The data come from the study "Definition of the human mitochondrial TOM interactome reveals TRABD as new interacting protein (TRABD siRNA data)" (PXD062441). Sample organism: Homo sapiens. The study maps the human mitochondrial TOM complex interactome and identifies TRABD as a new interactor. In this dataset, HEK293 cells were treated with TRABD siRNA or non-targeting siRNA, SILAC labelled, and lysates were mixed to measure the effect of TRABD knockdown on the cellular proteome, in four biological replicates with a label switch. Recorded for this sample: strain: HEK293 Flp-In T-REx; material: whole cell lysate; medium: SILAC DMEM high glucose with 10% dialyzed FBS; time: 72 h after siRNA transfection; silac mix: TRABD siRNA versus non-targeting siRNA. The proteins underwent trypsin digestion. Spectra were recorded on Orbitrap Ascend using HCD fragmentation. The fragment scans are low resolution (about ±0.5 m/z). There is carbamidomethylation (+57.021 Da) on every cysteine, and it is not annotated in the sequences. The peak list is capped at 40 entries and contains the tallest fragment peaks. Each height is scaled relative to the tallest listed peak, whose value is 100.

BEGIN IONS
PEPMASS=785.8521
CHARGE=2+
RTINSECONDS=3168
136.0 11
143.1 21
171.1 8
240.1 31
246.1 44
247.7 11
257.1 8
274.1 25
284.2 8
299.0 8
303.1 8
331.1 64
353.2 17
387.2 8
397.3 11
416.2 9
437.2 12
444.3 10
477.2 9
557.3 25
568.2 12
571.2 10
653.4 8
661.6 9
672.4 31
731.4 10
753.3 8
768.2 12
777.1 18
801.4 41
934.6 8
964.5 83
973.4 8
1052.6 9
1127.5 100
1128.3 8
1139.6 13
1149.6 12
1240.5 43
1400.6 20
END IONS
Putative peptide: GLCLYYEDCIEK[Label:13C(6)15N(2)] [firm]
Molecular formula: C62[13C]6H103N13[15N]2O23S2
Calculated monoisotopic mass: 1569.6935 Da
Precursor error: -2.4 ppm
Matched intensity: 63%
Bonds covered: 9 of 11
Taxon: Homo sapiens
Observed mass: 1569.690 Da
Peaks accounted for: {"136.0": "imm(Y)", "143.1": "a2", "171.1": "b2", "284.2": "y2", "303.1": "a3", "331.1": "b3", "397.3": "y3", "416.2": "a4", "444.3": "b4", "557.3": "y4", "672.4": "y5", "777.1": "precursor-H2O++", "801.4": "y6", "964.5": "y7", "1127.5": "y8", "1240.5": "y9", "1400.6": "y10"}